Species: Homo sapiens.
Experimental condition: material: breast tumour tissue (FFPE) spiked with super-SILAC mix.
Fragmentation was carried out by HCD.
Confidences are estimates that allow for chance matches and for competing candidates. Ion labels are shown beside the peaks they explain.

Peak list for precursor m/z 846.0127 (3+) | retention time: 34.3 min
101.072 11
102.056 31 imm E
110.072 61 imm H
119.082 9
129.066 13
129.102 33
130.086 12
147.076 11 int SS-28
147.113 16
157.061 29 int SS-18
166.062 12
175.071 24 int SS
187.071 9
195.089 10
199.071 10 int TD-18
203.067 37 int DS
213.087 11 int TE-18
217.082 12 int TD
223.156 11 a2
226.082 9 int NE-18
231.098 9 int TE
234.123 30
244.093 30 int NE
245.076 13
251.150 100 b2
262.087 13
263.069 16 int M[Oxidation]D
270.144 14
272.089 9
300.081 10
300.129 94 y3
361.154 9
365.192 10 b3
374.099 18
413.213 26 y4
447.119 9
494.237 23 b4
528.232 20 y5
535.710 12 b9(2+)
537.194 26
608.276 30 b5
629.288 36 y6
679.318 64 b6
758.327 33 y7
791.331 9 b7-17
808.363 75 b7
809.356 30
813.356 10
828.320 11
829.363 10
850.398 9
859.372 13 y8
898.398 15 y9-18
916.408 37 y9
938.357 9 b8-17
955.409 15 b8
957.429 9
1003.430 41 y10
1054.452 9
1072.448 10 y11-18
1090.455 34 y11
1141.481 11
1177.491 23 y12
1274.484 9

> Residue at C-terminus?
That is serine (S).

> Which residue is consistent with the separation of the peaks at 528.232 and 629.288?
It works out to 101.056, which fits threonine (T) (residue mass 101.048).

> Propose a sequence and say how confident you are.
LHNENAEM[Oxidation]DSDSSSSGTETDLHGS
Match confidence: 0.99

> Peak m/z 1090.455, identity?
mz=1090.455; ion=y11; description=the last 11 residues (SSGTETDLHGS), charge 1+

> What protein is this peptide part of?
Ubiquitin-conjugating enzyme E2 Z (UBE2Z, Q9H832), residues 328 to 351.